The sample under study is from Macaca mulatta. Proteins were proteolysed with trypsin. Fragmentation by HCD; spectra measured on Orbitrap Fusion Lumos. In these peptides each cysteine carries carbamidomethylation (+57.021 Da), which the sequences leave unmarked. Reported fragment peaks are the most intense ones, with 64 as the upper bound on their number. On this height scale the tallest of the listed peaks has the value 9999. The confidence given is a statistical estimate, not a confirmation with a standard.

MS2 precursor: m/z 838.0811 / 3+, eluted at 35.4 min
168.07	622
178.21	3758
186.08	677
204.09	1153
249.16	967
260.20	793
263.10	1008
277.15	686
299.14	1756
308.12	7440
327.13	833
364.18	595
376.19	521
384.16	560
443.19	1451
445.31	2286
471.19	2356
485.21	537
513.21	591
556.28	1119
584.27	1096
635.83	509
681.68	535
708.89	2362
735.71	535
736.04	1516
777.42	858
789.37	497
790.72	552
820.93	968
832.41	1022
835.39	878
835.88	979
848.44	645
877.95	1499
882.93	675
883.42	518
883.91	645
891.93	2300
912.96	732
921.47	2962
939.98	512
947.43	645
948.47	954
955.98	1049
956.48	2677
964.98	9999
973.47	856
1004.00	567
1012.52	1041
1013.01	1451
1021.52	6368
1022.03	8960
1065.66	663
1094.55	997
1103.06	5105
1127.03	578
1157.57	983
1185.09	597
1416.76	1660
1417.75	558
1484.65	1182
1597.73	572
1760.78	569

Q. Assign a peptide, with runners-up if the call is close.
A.
#1 SGYYLSSNSHPLRTTCQDGKLK 99%

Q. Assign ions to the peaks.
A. 249.16 [YL-CO internal], 260.20 [y2], 277.15 [YL internal], 299.14 [YY-CO internal], 308.12 [b3], 327.13 [YY internal], 364.18 [YLS internal], 384.16 [GYY internal], 443.19 [a4], 445.31 [y4], 471.19 [b4], 556.28 [a5], 584.27 [b5], 708.89 [y12 2+], 735.71 [y19 3+], 777.42 [y13 2+], 820.93 [y14 2+], 832.41 [prec-NH3 3+], 848.44 [y7], 877.95 [y15 2+], 912.96 [y16-NH3 2+], 921.47 [y16 2+], 955.98 [y17-H2O 2+], 956.48 [y17-NH3 2+], 964.98 [y17 2+], 1012.52 [y18-H2O 2+], 1013.01 [y18-NH3 2+], 1021.52 [y18 2+], 1022.03 [y18 2+ 13C], 1094.55 [y19-NH3 2+], 1103.06 [y19 2+], 1416.76 [y12]